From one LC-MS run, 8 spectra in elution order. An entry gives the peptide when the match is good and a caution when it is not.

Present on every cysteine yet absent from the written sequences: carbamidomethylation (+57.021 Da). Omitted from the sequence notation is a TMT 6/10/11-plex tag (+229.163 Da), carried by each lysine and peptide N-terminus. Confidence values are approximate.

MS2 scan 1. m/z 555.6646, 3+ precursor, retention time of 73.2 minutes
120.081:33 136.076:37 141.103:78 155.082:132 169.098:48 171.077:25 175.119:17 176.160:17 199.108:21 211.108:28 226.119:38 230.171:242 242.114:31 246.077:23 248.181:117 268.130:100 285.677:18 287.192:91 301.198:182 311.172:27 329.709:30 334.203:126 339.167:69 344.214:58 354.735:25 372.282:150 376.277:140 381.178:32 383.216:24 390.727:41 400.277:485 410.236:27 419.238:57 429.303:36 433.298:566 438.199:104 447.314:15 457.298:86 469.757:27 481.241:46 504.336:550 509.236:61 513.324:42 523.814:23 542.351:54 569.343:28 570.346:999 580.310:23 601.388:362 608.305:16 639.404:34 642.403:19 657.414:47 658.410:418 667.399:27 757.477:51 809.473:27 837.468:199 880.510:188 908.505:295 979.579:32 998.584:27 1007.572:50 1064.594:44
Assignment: GLP[+15.9949]GPP[+15.9949]GAVGPAGK
How sure: moderate, 75%
Identified fragments: 570.346 (b4+), 433.298 (y2+), 504.336 (y3+), 400.277 (b2+), 658.410 (y5+), 601.388 (y4+), 908.505 (b8+), 230.171 (intact tag), 837.468 (b7+), 880.510 (a8+), 301.198 (y4++), 372.282 (a2+), 376.277 (y1+), 155.082 (GP internal), 438.199 (P[+15.9949]GPP[+15.9949]G internal), 268.130 (P[+15.9949]GP internal), 287.192 (b1+), 141.103 (PA-CO internal), 339.167 (PP[+15.9949]GA internal), 509.236 (P[+15.9949]GPP[+15.9949]GA internal), 542.351 (a4+), 757.477 (y6+), 1007.572 (b9+), 169.098 (PA internal), 1064.594 (b10+), 513.324 (b3+), 226.119 (GPA internal), 639.404 (a5+), 381.178 (P[+15.9949]GPP[+15.9949] internal), 979.579 (a9+), 242.114 (P[+15.9949]GA internal), 329.709 (y5++), 211.108 (PP[+15.9949] internal), 667.399 (b5+), 809.473 (a7+), 998.584 (y9+), 171.077 (P[+15.9949]G internal)

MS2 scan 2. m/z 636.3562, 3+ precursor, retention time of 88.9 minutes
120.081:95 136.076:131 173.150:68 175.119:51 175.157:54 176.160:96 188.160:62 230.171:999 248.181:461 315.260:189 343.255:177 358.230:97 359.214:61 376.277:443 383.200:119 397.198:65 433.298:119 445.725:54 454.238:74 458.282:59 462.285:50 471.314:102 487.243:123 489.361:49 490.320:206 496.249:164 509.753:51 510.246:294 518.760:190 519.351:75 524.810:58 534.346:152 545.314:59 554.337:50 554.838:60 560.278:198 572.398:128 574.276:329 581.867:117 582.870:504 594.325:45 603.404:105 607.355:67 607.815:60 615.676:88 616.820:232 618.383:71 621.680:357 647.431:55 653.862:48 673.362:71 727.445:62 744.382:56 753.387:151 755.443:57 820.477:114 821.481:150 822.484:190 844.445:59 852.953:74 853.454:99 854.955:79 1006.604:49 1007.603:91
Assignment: QLFHPEQLITGK, carrying a calcium ion in place of two protons (+37.947 Da) at an undetermined site
How sure: high, 90%
Identified fragments: 230.171 (intact tag), 376.277 (y1+), 574.276 (b7++), 510.246 (b6++), 534.346 (y3+), 433.298 (y2+), 471.314 (b2+), 358.230 (b1+), 120.081 (imm F), 618.383 (b3+), 727.445 (a4+), 755.443 (b4+), 647.431 (y4+)

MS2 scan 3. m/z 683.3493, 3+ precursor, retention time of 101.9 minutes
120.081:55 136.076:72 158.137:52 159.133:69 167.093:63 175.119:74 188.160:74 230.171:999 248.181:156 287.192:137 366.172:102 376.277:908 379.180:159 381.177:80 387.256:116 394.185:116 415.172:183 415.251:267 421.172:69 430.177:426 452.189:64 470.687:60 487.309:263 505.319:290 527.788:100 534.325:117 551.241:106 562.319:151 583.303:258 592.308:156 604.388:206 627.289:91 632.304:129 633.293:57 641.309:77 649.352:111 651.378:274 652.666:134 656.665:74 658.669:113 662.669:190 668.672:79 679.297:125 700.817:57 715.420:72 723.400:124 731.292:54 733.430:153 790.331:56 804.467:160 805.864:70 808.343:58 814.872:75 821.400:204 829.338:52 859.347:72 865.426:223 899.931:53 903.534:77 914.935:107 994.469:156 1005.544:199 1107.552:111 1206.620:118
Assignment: GQFSTDELVAEVEK and a calcium ion in place of two protons (+37.947 Da), position not fixed by the fragments
How sure: high, 90%
Identified fragments: 230.171 (intact tag), 376.277 (y1+), 505.319 (y2+), 415.251 (b2+), 487.309 (y2-H2O+), 583.303 (y8-H2O++), 865.426 (b6+), 604.388 (y3+), 994.469 (b7+), 592.308 (y8++), 562.319 (b3+), 287.192 (b1+), 1206.620 (b9+), 534.325 (a3+), 387.256 (a2+), 1107.552 (b8+), 649.352 (b4+), 527.788 (y7++), 641.309 (y9-NH3++), 120.081 (imm F)

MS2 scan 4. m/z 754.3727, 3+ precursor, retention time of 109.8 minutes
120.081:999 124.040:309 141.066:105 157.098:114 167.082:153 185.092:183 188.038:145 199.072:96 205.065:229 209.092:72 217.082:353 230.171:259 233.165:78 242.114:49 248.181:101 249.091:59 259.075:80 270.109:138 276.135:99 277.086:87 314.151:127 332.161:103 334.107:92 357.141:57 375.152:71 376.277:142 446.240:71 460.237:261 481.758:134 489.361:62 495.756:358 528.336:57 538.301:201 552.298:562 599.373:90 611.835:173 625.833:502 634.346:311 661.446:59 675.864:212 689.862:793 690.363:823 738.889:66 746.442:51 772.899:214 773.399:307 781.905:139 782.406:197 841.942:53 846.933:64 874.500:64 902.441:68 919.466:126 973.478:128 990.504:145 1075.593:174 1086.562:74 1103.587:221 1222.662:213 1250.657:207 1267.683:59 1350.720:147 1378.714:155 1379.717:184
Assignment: FRCPEALFQPSFLGM[+15.9949]ES
How sure: moderate, 75%
Identified fragments: 120.081 (imm F), 690.363 (b9++ M+1), 689.862 (b9++), 552.298 (b7++), 625.833 (b8++), 495.756 (b6++), 217.082 (y2-H2O+), 773.399 (b4-NH3+), 460.237 (b5++), 230.171 (intact tag), 205.065 (GM[+15.9949] internal), 1103.587 (b7+), 772.899 (b11-H2O++), 1222.662 (a8+), 1250.657 (b8+), 782.406 (b11++ M+1), 1379.717 (b9+ M+1), 185.092 (PS internal), 1075.593 (a7+), 1378.714 (b9+), 167.082 (PS-H2O internal), 1350.720 (a9+), 990.504 (b6+), 781.905 (b11++), 973.478 (b6-NH3+), 314.151 (PSF-H2O internal), 919.466 (b5+), 157.098 (PS-CO internal), 332.161 (PSF internal), 276.135 (FQ internal), 334.107 (GM[+15.9949]E internal), 277.086 (M[+15.9949]E internal), 259.075 (M[+15.9949]E-H2O internal), 1086.562 (b7-NH3+), 375.152 (y4-CH4SO+), 902.441 (b5-NH3+), 846.933 (b12-NH3++), 249.091 (M[+15.9949]E-CO internal)

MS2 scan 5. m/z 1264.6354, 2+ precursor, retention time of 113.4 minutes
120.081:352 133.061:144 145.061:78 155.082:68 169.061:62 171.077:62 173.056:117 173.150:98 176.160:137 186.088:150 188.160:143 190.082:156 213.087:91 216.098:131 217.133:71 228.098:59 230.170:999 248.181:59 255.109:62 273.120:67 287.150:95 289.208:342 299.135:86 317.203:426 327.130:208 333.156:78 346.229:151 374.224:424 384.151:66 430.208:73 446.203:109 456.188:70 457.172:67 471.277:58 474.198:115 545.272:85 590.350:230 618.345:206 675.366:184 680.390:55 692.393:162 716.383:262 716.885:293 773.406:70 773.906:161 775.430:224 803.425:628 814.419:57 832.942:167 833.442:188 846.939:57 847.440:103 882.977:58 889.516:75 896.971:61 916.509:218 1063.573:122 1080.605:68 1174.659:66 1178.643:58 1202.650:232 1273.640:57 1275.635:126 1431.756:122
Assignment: SGPFGQIFRPDNFVFGQSGAGN
How sure: very high, 99%
Molecular formula: C112[13C]4H167N30[15N]O33
Precursor mass error: +4.6 ppm
Matched intensity: 73%
Identified fragments: 230.170 (intact tag), 803.425 (b6+), 317.203 (b1+), 374.224 (b2+), 120.081 (imm F), 289.208 (a1+), 716.885 (b11++ M+1), 716.383 (b11++), 1202.650 (b9-NH3+), 590.350 (a4+), 775.430 (a6+), 916.509 (b7+), 327.130 (PDN internal), 618.345 (b4+), 675.366 (b5+), 190.082 (y2+), 346.229 (a2+), 186.088 (GQ internal), 133.061 (y1+), 216.098 (QS internal), 1431.756 (b11+), 1063.573 (b8+), 173.056 (y2-NH3+), 474.198 (PDNF internal), 847.440 (b13++ M+1), 213.087 (PD internal), 145.061 (SG internal), 333.156 (FGQ internal), 430.208 (PFGQ internal), 773.406 (b12++), 155.082 (GP internal), 273.120 (GQS internal), 255.109 (GQS-H2O internal), 471.277 (b3+), 846.939 (b13++)

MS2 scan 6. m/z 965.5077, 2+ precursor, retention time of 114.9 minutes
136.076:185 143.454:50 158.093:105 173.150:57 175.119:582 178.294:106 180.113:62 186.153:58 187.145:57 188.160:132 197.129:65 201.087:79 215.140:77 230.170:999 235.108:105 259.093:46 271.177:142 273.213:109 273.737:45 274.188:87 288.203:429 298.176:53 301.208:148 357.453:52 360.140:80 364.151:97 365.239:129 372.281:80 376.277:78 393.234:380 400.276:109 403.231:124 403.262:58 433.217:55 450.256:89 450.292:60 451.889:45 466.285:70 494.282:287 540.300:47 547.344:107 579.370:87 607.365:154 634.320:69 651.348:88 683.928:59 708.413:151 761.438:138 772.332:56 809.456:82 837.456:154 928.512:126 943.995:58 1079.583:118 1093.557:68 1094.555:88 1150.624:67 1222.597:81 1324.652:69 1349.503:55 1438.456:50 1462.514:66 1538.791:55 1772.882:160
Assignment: YTLTEELAEYAEIR
How sure: very high, 99%
Molecular formula: C84[13C]4H137N18[15N]O29
Precursor mass error: +3.8 ppm
Matched intensity: 65%
Identified fragments: 230.170 (intact tag), 175.119 (y1+), 288.203 (y2+), 393.234 (b1+), 494.282 (b2+), 136.076 (imm Y), 837.456 (b5+), 607.365 (b3+), 708.413 (b4+), 271.177 (y2-NH3+), 365.239 (a1+), 1079.583 (b7+), 235.108 (YA internal), 158.093 (y1-NH3+), 364.151 (AEY internal), 651.348 (y5+), 1094.555 (y9+ M+1), 579.370 (a3+), 809.456 (a5+), 1222.597 (y10+), 360.140 (TEE internal), 201.087 (AE internal), 215.140 (TL internal), 466.285 (a2+), 634.320 (y5-NH3+), 1093.557 (y9+), 1150.624 (b8+), 197.129 (TL-H2O internal), 187.145 (TL-CO internal), 259.093 (EE internal)

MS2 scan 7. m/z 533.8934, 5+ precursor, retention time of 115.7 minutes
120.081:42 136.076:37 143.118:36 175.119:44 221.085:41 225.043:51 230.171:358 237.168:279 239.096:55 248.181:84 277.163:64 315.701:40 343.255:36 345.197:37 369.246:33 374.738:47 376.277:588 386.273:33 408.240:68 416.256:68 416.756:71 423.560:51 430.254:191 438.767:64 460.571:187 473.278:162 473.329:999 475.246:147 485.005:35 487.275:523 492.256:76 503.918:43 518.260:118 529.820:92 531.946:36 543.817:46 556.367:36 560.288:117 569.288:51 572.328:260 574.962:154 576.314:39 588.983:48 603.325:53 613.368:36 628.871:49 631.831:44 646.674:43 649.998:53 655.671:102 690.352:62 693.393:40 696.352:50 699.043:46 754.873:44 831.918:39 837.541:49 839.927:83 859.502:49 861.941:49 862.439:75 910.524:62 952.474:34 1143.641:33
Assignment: RPFTQNLGLEELGIELDPK plus a calcium ion in place of two protons (+37.947 Da), site not determined
How sure: high, 90%
Identified fragments: 473.329 (y2+), 376.277 (y1+), 487.275 (b6++), 230.171 (intact tag), 237.168 (y2++), 572.328 (b8++), 430.254 (b5++), 696.352 (y10-H2O++), 628.871 (b9++), 859.502 (b5+), 543.817 (b7++), 631.831 (y9-H2O++), 120.081 (imm F), 315.701 (b3++), 693.393 (b10++), 576.314 (y8++), 613.368 (b3-NH3+), 386.273 (b1+), 1143.641 (b8+)

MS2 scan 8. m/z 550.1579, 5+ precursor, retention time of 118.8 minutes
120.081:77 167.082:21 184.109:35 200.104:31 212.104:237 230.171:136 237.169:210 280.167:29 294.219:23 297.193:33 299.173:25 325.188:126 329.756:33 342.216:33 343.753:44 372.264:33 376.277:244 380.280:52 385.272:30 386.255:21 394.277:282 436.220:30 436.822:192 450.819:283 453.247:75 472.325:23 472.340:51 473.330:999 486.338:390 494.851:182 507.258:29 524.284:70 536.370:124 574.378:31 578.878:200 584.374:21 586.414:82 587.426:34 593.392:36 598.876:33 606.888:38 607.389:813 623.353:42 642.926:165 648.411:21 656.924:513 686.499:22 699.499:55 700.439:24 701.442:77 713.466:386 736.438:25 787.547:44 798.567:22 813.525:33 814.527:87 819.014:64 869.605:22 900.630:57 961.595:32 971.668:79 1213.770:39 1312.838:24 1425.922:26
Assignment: KVTIAQGGVLPNIQAVLLPK
How sure: very high, 99%
Molecular formula: C119[13C]12H227N28[15N]3O31
Precursor mass error: +2.8 ppm
Matched intensity: 79%
Identified fragments: 473.330 (y2+), 607.389 (b8++), 656.924 (b9++), 486.338 (b5++), 713.466 (b10++), 450.819 (b4++), 394.277 (b3++), 376.277 (y1+), 212.104 (PN internal), 237.169 (y2++), 578.878 (b7++), 230.171 (intact tag), 325.188 (LPN internal), 586.414 (y3+), 971.668 (b5+), 453.247 (PNIQ internal), 524.284 (PNIQA internal), 819.014 (b12++), 900.630 (b4+), 699.499 (y4+), 343.753 (b2++), 787.547 (b3+), 623.353 (PNIQAV internal), 1213.770 (b8+), 184.109 (PN-CO internal), 587.426 (b1+), 598.876 (b8-NH3++), 200.104 (AQ internal), 385.272 (b3-H2O++), 1425.922 (b10+), 299.173 (QAV internal), 1312.838 (b9+), 294.219 (b1++), 686.499 (b2+), 869.605 (y6+), 798.567 (y5+), 648.411 (b9-NH3++)

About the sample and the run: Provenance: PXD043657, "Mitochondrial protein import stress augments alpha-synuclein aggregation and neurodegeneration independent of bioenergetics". This sample is of Mus musculus origin. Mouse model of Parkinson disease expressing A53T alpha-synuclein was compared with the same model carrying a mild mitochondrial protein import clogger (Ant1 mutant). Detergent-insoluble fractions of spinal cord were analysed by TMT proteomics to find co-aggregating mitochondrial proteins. Experimental condition: material: spinal cord, Triton X-100 insoluble fraction; extract: 0.5% Triton X-100 insoluble fraction. The digest was prepared with trypsin. Instrument: Orbitrap Fusion Lumos.